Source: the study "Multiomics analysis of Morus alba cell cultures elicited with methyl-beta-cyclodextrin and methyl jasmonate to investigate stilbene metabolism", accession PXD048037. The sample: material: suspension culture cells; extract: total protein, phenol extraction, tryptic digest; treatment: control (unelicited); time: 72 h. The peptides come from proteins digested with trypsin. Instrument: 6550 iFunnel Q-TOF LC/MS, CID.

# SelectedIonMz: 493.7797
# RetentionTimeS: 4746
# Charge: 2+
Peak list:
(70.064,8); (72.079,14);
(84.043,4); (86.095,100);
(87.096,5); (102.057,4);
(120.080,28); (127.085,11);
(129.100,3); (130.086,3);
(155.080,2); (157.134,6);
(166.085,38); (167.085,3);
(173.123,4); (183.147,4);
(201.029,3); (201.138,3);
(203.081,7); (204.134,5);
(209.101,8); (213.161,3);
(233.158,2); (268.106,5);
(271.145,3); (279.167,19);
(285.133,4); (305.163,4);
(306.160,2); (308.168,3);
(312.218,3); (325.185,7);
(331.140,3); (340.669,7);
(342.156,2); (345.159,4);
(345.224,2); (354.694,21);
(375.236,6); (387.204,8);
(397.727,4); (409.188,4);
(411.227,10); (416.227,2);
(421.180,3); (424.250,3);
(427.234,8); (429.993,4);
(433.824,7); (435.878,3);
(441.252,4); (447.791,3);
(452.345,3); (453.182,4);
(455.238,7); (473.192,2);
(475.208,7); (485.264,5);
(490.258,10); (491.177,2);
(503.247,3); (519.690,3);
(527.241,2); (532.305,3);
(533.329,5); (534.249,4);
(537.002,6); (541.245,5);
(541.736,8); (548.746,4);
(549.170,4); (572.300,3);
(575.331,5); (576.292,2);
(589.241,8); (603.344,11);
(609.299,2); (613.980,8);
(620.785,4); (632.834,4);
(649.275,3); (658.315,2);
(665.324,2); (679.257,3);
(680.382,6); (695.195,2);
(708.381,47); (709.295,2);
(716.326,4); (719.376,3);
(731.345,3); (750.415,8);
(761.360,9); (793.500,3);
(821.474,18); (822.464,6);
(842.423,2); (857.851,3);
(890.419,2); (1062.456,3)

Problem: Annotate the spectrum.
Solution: {"imm(P)": 70.064, "imm(V)": 72.079, "imm(L/I)": 86.095, "imm(F)": 120.080, "internal PG-CO": 127.085, "internal PG": 155.080, "y1": 166.085, "internal VI": 213.161, "y2": 279.167, "b2": 285.133, "b6²⁺": 305.163, "internal HGL": 308.168, "internal GLPG": 325.185, "b3": 342.156, "b7²⁺": 354.694, "b4": 455.238, "prec-NH3²⁺": 485.264, "y5": 532.305, "a7": 680.382, "b7": 708.381, "b8": 821.474}

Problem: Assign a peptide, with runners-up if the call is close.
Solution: FHGLPGVIF
Match probability: 0.95
Other contenders: none close

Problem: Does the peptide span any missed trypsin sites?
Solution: None were missed.

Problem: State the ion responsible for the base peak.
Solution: m/z 86.095 is identified as imm(L/I), representing the immonium ion of leucine or isoleucine.

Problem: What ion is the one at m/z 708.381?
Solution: m/z 708.381 is b7: the first 7 residues (FHGLPGV), charge 1+.

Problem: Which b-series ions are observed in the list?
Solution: b2, b3, b4, b6, b7 and b8.